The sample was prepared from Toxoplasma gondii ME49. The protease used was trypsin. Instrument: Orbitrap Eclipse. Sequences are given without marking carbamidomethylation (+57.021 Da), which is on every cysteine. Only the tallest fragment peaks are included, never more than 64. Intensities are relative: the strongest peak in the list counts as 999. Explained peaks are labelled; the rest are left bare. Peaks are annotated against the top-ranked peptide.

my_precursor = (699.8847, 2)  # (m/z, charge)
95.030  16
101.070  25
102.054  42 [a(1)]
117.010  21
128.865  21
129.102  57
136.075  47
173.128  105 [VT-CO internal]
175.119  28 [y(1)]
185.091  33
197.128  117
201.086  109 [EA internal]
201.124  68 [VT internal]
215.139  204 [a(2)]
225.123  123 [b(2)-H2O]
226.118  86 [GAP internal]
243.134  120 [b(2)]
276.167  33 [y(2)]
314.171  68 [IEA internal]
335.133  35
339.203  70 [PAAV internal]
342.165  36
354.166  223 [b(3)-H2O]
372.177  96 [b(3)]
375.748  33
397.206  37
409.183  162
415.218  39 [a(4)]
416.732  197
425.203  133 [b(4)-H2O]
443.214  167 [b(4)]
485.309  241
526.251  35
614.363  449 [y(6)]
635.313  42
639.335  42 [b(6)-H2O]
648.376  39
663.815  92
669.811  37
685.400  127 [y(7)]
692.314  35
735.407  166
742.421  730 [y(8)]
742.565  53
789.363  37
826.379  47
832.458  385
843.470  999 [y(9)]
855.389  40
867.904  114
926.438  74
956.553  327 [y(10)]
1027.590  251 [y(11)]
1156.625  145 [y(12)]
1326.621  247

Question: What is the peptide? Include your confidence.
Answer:
  EIEALTGAPAAVTR, probability 99%

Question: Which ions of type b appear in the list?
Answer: b2, b3 and b4.

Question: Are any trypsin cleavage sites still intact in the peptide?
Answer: No, none.

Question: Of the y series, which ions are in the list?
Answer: y1, y2, y6, y7, y8, y9, y10, y11 and y12.